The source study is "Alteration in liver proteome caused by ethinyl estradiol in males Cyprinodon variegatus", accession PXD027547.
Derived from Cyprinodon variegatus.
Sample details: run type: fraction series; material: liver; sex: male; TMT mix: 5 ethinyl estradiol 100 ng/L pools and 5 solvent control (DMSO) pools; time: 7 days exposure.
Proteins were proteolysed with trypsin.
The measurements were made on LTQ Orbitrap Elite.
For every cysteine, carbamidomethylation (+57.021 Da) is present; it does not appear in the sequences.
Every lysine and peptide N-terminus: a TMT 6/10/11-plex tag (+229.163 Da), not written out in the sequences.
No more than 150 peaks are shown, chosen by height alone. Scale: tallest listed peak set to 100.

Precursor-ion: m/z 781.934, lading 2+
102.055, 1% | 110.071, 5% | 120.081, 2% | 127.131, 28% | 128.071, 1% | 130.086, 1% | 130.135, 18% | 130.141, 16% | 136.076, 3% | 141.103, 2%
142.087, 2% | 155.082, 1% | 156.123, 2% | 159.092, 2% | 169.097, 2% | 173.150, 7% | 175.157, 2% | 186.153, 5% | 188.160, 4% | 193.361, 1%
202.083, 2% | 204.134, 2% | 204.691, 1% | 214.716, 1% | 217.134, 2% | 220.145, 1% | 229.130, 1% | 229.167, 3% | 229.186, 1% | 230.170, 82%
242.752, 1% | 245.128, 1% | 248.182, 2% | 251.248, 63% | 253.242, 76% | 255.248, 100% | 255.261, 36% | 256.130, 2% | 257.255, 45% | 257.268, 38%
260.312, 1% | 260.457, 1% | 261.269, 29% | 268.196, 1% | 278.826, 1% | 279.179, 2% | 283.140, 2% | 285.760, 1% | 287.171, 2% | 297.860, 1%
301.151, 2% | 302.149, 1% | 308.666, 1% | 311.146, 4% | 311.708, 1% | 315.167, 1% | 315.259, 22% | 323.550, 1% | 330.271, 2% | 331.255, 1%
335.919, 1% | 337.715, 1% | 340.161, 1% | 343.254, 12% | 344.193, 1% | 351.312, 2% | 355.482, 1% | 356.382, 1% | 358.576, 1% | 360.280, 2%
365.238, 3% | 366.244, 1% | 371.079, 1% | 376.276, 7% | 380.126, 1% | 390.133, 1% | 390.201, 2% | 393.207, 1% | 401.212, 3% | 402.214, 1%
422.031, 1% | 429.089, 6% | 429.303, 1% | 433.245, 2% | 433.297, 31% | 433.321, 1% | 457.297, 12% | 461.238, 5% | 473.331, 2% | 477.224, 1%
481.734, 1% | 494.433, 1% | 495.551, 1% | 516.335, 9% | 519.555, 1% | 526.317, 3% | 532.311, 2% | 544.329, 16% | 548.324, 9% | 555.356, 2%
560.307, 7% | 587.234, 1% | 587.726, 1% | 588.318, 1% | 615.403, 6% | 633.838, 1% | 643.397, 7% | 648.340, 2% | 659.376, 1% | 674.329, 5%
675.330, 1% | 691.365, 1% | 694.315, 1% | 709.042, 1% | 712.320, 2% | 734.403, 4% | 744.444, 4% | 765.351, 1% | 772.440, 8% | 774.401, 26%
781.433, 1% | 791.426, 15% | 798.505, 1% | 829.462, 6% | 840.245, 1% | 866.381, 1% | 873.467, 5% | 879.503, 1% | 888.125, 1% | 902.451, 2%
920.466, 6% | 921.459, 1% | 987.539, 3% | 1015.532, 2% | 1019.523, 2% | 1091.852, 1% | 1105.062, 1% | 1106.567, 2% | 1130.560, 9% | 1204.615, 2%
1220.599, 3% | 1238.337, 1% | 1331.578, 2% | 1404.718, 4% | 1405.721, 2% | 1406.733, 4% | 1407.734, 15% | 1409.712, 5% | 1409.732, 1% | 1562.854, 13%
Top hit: INSVEGWDGK
Confidence: 99%
Other candidates: n/a
Formula: C64[13C]8H113N15[15N]2O21
Bond coverage: 9 of 9
Protein: Protein disulfide-isomerase A6 (A0A3Q2C8E9)
Residues: 405-414
Order not shown by the fragments: none
Fragment ions: 102.055 is E immonium, 127.131 is reporter ion, 130.135 is reporter ion, 130.141 is reporter ion, 159.092 is W immonium, 230.170 is whole tag, 283.140 is int NSV-H2O, 301.151 is int NSV, 315.259 is a1, 343.254 is b1, 376.276 is y1, 429.303 is a2, 433.297 is y2, 457.297 is b2, 516.335 is a3, 526.317 is b3-H2O, 544.329 is b3, 548.324 is y3, 615.403 is a4, 643.397 is b4, 734.403 is y4, 744.444 is a5, 772.440 is b5, 774.401 is y5-NH3, 791.426 is y5, 829.462 is b6, 902.451 is y6-H2O, 920.466 is y6, 987.539 is a7, 1015.532 is b7, 1106.567 is y8, 1130.560 is b8, 1562.854 is precursor